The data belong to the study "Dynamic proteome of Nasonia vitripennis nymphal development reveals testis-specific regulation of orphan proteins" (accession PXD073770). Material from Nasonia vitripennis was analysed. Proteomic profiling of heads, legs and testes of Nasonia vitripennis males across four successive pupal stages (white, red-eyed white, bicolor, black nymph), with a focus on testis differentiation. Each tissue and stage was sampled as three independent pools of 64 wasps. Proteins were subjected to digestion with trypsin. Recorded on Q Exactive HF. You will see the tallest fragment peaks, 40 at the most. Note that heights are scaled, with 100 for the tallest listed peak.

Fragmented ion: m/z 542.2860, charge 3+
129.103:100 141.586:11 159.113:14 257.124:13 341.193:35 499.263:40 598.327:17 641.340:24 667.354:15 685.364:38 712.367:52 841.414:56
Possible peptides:
- GGKGQAVSVEAGDKHGK (prob. 0.90)
Modifications: none | Molecular formula: C67H113N23O24 | Calculated mass: 1623.8329 Da | Bonds covered: 7 of 16 | Source protein: RRM domain-containing protein (A0A7M7Q6E7) | Species: Nasonia vitripennis | Stretches of unproven order: G1-A6, G12-K14, H15-K17
Peak assignments:
129.103 100 y1-H2O
141.586 11 none
159.113 14 none
257.124 13 int GQA
341.193 35 y3
499.263 40 b6
598.327 17 b7
641.340 24 y6
667.354 15 b8-H2O
685.364 38 b8
712.367 52 y7
841.414 56 y8